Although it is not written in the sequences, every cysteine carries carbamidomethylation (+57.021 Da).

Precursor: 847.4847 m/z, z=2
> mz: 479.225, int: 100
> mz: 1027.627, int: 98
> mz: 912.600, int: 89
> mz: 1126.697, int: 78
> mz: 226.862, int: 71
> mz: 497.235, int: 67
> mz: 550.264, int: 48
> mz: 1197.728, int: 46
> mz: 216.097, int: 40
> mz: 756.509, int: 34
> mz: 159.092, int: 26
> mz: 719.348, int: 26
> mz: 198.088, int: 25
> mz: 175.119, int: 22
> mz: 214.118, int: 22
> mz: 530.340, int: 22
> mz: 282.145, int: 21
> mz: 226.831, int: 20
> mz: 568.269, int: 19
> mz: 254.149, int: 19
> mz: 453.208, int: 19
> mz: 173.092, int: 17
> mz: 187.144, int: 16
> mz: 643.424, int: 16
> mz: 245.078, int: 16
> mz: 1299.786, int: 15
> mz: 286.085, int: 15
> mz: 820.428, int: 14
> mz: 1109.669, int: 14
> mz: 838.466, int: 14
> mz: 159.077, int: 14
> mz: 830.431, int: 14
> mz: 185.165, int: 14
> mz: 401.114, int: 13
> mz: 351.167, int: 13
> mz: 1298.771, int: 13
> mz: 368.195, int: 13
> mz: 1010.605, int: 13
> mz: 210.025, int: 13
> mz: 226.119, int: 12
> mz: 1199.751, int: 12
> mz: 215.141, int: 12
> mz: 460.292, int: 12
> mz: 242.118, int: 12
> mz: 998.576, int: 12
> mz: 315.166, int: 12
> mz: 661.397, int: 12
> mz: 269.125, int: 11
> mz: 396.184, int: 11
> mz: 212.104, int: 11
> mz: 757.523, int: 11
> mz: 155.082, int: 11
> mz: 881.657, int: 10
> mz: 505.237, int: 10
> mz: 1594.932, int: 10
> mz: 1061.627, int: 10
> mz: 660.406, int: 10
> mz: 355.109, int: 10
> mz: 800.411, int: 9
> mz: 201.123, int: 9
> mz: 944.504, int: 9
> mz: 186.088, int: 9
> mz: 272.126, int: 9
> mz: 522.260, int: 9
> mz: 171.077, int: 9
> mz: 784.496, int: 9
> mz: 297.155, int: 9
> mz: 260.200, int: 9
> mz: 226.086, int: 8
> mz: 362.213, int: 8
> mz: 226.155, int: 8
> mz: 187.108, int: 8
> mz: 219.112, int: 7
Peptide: (pyro)-QAVNTAVDGVIIRNLK [very strong, 99%]
Mods: cyclisation to pyroglutamate on the N-terminus | Calculated mass: 1692.9523 Da | Protein: Inter-alpha-trypsin inhibitor heavy chain H1 (ITIH1, A0A9L0S1S1) | Position in protein: 41-56 | Protein's organism: Equus caballus | Neutral mass: 1692.955 Da | Order not shown by the fragments: Q1-V3, G9-V10, R13-N14, L15-K16
Peaks accounted for: 260.200 y(2), 530.340 y(4), 643.424 y(5), 756.509 y(6), 912.600 y(8), 1027.627 y(9), 1126.697 y(10), 1197.728 y(11), 1298.771 y(12), 282.145 b(3), 396.184 b(4), 497.235 b(5), 568.269 b(6), 1010.605 y(9)-NH3, 1109.669 y(10)-NH3, 479.225 b(5)-H2O, 550.264 b(6)-H2O, 155.082 a(2), 254.149 a(3), 368.195 a(4), 838.466 prec-H2O++, 173.092 internal TA, 198.088 internal NT-H2O, 214.118 internal VN, 216.097 internal NT, 272.126 internal VDG, 297.155 internal VNT-H2O, 315.166 internal VNT

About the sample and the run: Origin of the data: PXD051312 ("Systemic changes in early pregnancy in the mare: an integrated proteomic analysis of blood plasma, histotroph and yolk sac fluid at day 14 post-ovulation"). Sample from Equus caballus. The sample: health: non-pregnant; time: day 14 post-ovulation. Peptides were generated by digestion with trypsin. The peptide ions were fragmented by HCD.